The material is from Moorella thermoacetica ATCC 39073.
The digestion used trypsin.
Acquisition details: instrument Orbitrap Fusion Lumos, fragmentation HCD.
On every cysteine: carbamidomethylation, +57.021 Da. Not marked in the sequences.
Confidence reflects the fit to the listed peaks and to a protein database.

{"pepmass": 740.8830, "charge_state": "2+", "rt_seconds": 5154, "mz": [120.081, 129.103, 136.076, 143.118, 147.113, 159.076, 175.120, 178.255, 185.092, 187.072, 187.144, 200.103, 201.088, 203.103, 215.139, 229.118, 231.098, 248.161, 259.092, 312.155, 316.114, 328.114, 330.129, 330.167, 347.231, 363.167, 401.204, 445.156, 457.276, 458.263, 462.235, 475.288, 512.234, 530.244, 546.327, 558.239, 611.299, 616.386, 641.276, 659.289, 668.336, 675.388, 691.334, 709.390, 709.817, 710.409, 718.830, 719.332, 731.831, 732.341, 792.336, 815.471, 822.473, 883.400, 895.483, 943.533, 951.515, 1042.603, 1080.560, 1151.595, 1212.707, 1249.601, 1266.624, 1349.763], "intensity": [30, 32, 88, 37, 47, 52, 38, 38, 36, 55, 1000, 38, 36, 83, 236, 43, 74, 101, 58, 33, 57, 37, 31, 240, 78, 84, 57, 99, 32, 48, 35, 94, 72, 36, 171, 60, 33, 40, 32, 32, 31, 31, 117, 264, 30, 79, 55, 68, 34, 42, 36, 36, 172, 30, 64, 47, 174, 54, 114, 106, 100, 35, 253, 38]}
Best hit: TLDAEEIYAQVTK (0.99)
Molecular formula: C65H105N15O24
Matched intensity: 75%
Bond coverage: 11 of 12
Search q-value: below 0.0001
Peak labels:
a2: 187.144
y6: 709.390
y11: 1266.624
b3: 330.167
b2: 215.139
y8: 951.515
y7: 822.473
y5: 546.327
y9: 1080.560
y10: 1151.595
y2: 248.161
int. DAEE: 445.156
y4: 475.288
immonium Y: 136.076
int. YAQ: 363.167
y3: 347.231
b5-H2O: 512.234
int. EE: 259.092
int. DAE: 316.114
b4: 401.204
int. DA: 187.072
int. DA-CO: 159.076
y4-NH3: 458.263
y1: 147.113
int. LD: 229.118
int. AQ: 200.103
b5: 530.244
int. AE: 201.088
y11-NH3: 1249.601
int. YAQV: 462.235
b3-H2O: 312.155
y1-H2O: 129.103
b6: 659.289
y4-H2O: 457.276
b6-H2O: 641.276
int. AEE: 330.129
Likely also present: TETTPDDIHGIVQAQGVLTAR, charge 3, m/z 741.38; its peaks: y1 175.120, b2 231.098, y8 815.471, y9 943.533, y10 1042.603, y12 1212.707, y13 1349.763